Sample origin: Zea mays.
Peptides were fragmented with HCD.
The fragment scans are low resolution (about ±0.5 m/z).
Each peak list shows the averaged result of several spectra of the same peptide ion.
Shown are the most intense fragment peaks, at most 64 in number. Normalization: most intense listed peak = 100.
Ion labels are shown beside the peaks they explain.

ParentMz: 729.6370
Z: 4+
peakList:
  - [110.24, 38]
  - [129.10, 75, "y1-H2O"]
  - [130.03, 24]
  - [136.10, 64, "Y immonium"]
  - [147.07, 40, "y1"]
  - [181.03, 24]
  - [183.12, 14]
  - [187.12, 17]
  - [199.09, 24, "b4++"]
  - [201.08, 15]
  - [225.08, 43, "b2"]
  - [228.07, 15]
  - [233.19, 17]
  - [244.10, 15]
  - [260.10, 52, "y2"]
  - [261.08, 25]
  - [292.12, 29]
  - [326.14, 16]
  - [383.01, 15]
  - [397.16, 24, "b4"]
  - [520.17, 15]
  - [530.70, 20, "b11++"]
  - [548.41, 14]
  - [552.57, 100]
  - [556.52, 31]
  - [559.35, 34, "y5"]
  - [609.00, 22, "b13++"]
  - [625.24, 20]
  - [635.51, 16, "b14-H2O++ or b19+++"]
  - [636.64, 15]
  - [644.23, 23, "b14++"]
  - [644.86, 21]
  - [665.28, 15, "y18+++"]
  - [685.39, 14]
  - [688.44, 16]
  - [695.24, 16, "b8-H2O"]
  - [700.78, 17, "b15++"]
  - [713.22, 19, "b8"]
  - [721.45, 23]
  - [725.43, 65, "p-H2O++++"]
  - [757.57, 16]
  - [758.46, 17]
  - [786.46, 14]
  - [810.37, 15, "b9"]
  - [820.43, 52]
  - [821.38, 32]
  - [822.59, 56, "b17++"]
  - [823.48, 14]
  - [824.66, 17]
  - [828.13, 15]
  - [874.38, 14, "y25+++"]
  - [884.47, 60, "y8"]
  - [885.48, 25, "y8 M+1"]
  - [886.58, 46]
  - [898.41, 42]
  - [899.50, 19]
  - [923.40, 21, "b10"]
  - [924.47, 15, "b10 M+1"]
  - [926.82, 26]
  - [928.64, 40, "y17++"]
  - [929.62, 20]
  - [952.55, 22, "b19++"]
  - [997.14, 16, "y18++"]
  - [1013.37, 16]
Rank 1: HSATTSAGPLHGVALNEPYKPLDAIDLK - near certain, 99%
Formula: C130H207N35O41 | Matched intensity: 49% | Residues the ladder does not order: H1-S2, T5-G8, G12-V13, N16-E17, P18-Y19, P21-D23, A24-D26